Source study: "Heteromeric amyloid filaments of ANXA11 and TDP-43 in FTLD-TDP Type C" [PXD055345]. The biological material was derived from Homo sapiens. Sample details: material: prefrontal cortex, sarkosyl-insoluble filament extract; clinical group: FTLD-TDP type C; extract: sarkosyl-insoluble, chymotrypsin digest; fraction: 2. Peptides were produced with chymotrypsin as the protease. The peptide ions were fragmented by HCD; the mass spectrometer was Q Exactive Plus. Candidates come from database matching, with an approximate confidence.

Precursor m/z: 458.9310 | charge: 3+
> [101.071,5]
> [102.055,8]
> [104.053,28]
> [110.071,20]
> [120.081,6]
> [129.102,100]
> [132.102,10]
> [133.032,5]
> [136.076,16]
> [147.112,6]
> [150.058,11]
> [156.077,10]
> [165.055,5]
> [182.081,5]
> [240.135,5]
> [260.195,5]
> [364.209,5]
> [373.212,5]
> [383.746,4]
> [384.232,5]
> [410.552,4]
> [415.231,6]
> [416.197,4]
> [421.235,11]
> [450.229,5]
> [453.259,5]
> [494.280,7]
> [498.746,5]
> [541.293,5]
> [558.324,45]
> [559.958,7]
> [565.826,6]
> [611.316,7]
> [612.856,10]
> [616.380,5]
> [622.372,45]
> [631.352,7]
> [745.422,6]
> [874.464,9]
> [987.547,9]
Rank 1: MKKLEEKRAEL 99%
Modified residues: none
Theoretical neutral mass: 1373.7701 Da
Explained intensity: 39%
Cleavages seen: 7 of 10
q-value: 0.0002
Fragment annotation:
mz,ion
102.06,immonium E
104.05,immonium M
132.10,y1
364.21,y6-H2O++
373.21,y6++
453.26,p-NH3+++
494.28,y8++
558.32,y9++
616.38,y5
622.37,y10++
745.42,y6
874.46,y7
987.55,y8